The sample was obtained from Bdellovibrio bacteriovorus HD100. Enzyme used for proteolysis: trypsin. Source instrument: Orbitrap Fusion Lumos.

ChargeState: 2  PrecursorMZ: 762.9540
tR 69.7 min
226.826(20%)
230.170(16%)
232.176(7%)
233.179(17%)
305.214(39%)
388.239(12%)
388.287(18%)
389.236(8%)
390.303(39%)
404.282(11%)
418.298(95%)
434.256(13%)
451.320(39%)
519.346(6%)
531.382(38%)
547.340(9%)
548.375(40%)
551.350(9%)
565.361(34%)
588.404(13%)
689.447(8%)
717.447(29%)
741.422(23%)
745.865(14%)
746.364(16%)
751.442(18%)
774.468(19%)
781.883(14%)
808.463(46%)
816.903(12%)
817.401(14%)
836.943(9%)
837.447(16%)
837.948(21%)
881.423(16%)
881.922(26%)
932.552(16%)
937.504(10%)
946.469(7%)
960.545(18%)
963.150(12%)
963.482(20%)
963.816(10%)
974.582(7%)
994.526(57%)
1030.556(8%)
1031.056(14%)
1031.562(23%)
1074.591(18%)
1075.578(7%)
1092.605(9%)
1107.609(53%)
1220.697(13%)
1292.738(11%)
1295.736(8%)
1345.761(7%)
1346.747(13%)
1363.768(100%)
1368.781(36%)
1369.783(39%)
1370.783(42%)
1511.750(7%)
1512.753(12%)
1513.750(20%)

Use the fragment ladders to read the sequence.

The precursor appears at m/z 762.9540 with charge 2+; its neutral mass is 1523.893 Da.

y series, C-terminal residue first, counted from water plus a proton (19.018):
y1 451.320: +432.302 = K(+304.21)
y2 565.361: +114.041 = N
y3 751.442: +186.081 = W
y4 808.463: +57.021 = G
y5 937.504: +129.041 = E
y6 994.526: +57.022 = G
y7 1107.609: +113.083 = L/I
Intact peptide (MH+) less the final y ion: 417.29 = L/I with the terminal +304.21

Stepping through the b ions from the N-terminus, beginning from a proton (1.007):
b1 418.298: +417.291 = L/I with the terminal +304.21
b2 531.382: +113.084 = L/I
b3 588.404: +57.022 = G
b4 717.447: +129.043 = E
b5 774.468: +57.021 = G
b6 960.545: +186.077 = W
b7 1074.591: +114.046 = N
Remaining mass between the last b ion and MH+ - H2O: 432.30 = K(+304.21)

Matched to (tmtpro)-IIGEGWNK(tmtpro), 1523.896 Da calc. Caveat: nothing in these steps tells L from I.

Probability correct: 99%
Assignments:
y1 451.320
y2 565.361
y3 751.442
y4 808.463
y5 937.504
y6 994.526
y7 1107.609
b1 418.298
b2 531.382
b3 588.404
b4 717.447
b5 774.468
b6 960.545
b7 1074.591
a1 390.303
a4 689.447
a6 932.552
tag ion 305.214